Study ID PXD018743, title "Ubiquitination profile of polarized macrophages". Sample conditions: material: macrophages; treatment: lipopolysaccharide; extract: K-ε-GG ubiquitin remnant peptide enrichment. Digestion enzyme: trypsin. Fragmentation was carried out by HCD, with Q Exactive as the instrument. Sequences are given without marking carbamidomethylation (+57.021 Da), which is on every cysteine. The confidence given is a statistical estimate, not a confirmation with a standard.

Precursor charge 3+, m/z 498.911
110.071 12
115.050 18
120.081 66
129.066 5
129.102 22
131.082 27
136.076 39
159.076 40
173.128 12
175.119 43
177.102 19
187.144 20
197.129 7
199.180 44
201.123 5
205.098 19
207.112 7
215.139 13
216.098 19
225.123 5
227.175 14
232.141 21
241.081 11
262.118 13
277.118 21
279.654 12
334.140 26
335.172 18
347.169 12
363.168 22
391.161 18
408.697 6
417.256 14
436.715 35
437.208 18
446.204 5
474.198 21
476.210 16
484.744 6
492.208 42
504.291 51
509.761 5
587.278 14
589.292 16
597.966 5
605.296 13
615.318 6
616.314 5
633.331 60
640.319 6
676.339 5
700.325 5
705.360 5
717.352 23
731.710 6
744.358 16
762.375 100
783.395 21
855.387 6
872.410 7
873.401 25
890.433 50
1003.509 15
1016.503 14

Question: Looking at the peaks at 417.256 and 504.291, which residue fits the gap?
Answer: They sit 87.035 apart, and that matches serine (S) (residue mass 87.032).

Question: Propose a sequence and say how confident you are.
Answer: {"TGGFEIQEESK(gg)R": "secure, 99%"}

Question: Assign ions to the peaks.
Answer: 115.050 -> GG internal, 120.081 -> immonium F, 131.082 -> a2, 159.076 -> b2, 175.119 -> y1, 177.102 -> GF-28 internal, 205.098 -> GF internal, 216.098 -> b3, 262.118 -> GGF internal, 277.118 -> FE internal, 334.140 -> GFE internal, 335.172 -> a4, 363.168 -> b4, 391.161 -> GGFE internal, 417.256 -> y2, 436.715 -> y6-18(2+), 437.208 -> y6-17(2+), 474.198 -> b5-18, 492.208 -> b5, 504.291 -> y3, 587.278 -> b6-18, 605.296 -> b6, 615.318 -> y4-18, 633.331 -> y4, 640.319 -> y9(2+), 744.358 -> y5-18, 762.375 -> y5, 873.401 -> y6-17, 890.433 -> y6, 1003.509 -> y7

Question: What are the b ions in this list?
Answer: b2, b3, b4, b5 and b6.